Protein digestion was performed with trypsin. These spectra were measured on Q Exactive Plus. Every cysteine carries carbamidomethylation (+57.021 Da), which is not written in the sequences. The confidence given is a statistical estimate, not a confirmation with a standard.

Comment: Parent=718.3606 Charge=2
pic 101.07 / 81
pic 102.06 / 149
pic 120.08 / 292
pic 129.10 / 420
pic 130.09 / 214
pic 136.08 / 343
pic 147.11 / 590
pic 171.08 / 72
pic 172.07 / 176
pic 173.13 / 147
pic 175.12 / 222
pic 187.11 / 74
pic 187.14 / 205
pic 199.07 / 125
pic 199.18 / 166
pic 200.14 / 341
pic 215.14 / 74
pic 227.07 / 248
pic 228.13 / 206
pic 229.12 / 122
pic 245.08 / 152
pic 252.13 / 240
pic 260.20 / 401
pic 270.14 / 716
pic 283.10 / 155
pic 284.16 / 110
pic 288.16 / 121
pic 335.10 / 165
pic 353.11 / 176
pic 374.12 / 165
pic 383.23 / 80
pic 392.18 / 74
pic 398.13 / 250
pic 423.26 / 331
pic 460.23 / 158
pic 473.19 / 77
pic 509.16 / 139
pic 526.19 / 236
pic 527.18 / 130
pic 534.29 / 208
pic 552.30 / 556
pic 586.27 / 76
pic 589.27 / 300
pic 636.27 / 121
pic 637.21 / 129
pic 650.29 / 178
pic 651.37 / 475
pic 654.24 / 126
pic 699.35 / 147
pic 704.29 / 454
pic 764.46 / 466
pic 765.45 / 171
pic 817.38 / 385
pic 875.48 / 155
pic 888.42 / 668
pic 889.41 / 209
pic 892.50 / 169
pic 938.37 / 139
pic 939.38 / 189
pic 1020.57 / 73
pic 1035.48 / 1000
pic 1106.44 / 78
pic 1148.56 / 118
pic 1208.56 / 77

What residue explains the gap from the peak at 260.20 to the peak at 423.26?
The residue mass of tyrosine (Y) is 163.06, which matches the gap of 163.06.

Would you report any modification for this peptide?
No, none to report.

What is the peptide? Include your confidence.
1. EDGNQQLVEYLK, 99%

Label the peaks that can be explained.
{"147.11": "y1+", "260.20": "y2+", "423.26": "y3+", "552.30": "y4+", "651.37": "y5+", "764.46": "y6+", "1020.57": "y8+", "245.08": "b2+", "129.10": "y1-H2O+", "130.09": "y1-NH3+", "534.29": "y4-H2O+", "875.48": "y7-NH3+", "227.07": "b2-H2O+", "398.13": "b4-H2O+", "526.19": "b5-H2O+", "654.24": "b6-H2O+", "102.06": "a1+", "392.18": "internal VEY", "101.07": "imm(Q)", "136.08": "imm(Y)"}

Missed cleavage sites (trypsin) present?
No site was missed.

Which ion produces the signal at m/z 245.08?
It is b2+ at m/z 245.08: the first 2 residues (ED), charge 1+.

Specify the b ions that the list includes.
b2.

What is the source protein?
Glycosyl transferase (TGGT1_318730, A0A125YMZ7), residues 228 to 239.